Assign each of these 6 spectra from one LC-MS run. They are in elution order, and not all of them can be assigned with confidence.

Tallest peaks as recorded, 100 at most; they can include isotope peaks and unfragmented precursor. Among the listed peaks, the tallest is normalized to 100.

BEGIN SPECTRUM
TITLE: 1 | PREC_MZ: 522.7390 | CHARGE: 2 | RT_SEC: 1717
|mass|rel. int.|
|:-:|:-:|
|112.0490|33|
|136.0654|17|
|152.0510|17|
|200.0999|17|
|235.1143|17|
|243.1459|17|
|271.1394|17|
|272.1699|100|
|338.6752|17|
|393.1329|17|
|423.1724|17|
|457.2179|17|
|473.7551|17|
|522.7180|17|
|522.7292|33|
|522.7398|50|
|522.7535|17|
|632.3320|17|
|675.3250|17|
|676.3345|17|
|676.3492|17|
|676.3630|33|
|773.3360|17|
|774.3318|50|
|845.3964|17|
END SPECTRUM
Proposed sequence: GAAAPHTS[+79.9663]PR
Probability: 0.90
Also possible: none
Modified residues: phosphorylation on S8
Matched intensity: 43%
Fragment matches: y2 = 272.1699, y6 = 774.3318, b3 = 200.0999, b4 = 271.1394, y6-H3PO4 = 676.3492, y6-H3PO4²⁺ = 338.6752, b8-H3PO4 = 675.3250, a4 = 243.1459, prec-H3PO4²⁺ = 473.7551

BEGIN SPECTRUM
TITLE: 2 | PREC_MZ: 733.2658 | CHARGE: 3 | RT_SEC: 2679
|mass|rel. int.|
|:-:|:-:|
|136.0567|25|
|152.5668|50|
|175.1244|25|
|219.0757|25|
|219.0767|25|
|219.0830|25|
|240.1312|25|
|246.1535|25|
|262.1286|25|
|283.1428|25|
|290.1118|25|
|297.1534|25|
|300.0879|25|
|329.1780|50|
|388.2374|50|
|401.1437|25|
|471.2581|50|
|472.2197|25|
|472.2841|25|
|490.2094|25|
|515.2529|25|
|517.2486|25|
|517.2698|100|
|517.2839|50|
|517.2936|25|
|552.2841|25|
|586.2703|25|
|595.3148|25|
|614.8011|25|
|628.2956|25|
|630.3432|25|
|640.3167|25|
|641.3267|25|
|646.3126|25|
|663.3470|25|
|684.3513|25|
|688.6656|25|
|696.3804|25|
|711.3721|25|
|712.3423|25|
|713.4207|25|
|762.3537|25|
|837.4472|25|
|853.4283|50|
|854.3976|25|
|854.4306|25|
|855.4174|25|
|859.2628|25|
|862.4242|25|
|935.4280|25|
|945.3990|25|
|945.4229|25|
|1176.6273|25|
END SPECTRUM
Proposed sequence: AKEWADS[+79.9663]DGDDS[+79.9663]DEEAAAR
Probability: 0.90
Also possible: none
Modified residues: phosphorylation on S7 and phosphorylation on S12
Matched intensity: 18%
Fragment matches: y2 = 246.1535, y5 = 517.2698, y6 = 646.3126, b3 = 329.1780, b4 = 515.2529, y6-H2O = 628.2956, y9-H3PO4 = 945.3990

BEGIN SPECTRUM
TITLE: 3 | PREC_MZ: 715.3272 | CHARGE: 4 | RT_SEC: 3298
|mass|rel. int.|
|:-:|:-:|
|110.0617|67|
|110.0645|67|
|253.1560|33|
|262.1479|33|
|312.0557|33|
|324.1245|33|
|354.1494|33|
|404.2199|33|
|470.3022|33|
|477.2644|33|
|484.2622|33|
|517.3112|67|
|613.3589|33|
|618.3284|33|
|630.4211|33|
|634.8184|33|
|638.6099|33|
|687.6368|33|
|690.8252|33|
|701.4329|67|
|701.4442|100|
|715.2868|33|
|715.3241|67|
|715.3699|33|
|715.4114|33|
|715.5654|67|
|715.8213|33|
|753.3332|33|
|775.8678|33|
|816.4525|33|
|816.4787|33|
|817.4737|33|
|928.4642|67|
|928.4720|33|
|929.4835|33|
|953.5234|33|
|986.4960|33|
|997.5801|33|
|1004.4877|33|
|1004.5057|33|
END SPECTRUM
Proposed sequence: LREVDEADQHS[+79.9663]DDDEAHDAILAASR
Probability: 0.90
Also possible: none
Modified residues: phosphorylation on S11
Matched intensity: 24%
Fragment matches: y2 = 262.1479, y4 = 404.2199, y5 = 517.3112, y7 = 701.4329, y8 = 816.4525, y9 = 953.5234, y9²⁺ = 477.2644, y12²⁺ = 634.8184, y6-NH3 = 613.3589, prec-H3PO4⁴⁺ = 690.8252

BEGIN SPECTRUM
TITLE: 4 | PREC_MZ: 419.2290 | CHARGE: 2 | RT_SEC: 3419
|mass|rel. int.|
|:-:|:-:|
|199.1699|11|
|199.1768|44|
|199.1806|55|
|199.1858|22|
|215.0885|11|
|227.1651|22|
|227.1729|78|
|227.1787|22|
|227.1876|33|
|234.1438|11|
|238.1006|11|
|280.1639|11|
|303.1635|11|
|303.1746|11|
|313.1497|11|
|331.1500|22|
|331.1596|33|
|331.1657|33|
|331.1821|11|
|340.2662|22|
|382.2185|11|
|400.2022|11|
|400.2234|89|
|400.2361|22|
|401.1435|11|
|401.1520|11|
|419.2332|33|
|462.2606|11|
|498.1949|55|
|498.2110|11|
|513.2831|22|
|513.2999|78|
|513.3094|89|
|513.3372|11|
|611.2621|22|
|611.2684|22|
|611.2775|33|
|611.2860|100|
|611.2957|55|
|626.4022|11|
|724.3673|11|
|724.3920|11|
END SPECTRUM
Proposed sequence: LLLPS[+79.9663]SK
Probability: 0.75
Also possible: LLLPSS[+79.9663]K 0.25
Same sequence; the site is what is uncertain.
Fragment matches (best match): y2 = 234.1438, y3 = 401.1435, y4 = 498.1949, y5 = 611.2775, y6 = 724.3673, b2 = 227.1729, y3-H3PO4 = 303.1635, y4-H3PO4 = 400.2234, y5-H3PO4 = 513.2999, a2 = 199.1806

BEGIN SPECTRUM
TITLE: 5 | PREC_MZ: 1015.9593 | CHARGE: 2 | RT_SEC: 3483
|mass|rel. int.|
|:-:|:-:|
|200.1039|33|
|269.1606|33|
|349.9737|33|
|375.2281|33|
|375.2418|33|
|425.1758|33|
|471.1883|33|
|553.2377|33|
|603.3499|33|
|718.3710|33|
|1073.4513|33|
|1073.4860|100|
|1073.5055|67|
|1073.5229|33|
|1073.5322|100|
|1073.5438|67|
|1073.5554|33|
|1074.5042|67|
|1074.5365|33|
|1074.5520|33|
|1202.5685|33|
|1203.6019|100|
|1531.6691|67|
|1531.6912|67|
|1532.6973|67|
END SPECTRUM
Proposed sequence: GAADGQAEEEPEEDVESLR
Probability: 0.90
Also possible: none
Modified residues: none
Matched intensity: 27%
Fragment matches: y3 = 375.2418, y5 = 603.3499, y6 = 718.3710, y9 = 1073.5055, y10 = 1202.5685, y13 = 1531.6691, b3 = 200.1039, b7-H2O = 553.2377

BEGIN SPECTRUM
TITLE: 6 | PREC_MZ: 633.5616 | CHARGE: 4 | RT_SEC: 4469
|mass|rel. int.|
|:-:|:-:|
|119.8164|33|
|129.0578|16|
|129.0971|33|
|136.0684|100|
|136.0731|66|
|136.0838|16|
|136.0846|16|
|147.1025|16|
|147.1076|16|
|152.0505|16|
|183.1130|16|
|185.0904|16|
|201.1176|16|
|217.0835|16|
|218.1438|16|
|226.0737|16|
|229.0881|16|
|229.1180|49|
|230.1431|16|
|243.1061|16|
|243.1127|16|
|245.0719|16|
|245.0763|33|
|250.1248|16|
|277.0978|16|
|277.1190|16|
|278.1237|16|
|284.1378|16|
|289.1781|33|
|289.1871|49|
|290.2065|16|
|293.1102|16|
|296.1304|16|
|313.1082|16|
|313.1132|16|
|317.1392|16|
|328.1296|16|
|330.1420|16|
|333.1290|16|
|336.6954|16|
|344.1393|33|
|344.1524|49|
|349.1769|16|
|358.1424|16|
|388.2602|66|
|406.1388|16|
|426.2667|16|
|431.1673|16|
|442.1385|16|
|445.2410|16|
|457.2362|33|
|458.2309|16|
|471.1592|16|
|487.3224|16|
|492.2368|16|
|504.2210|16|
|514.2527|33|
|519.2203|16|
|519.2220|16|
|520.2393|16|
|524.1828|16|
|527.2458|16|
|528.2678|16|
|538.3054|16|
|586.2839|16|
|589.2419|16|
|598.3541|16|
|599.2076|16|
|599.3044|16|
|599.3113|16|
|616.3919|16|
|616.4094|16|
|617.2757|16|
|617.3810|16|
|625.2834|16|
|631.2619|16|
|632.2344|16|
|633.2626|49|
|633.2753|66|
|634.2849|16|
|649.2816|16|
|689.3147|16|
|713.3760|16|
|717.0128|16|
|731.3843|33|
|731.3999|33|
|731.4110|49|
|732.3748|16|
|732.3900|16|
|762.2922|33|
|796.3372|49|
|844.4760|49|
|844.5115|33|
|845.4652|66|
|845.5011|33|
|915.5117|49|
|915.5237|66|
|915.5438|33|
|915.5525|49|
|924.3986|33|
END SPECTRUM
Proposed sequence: FENQNYAGVTTNNYALDEVVAAK
Probability: 0.90
Also possible: none
Modified residues: none
Matched intensity: 19%
Fragment matches: y3 = 289.1871, y4 = 388.2602, y5 = 487.3224, y7 = 731.3999, y8 = 844.4760, y9 = 915.5117, b2 = 277.1190, b4 = 519.2203, b6 = 796.3372, b8 = 924.3986, y6-H2O = 598.3541, y7-H2O = 713.3760, Y immonium = 136.0731

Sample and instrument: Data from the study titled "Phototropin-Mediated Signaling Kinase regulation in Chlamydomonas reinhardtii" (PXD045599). Biological source: Chlamydomonas reinhardtii. Cell lysis, methanol-chloroform precipitation, trypsin digestion, C18 cleanup, Fe-IMAC phosphopeptide enrichment, nanoUPLC C18 separation, TripleTOF 5600, label-free. Protease for the digest: trypsin. Which instrument? TripleTOF 5600.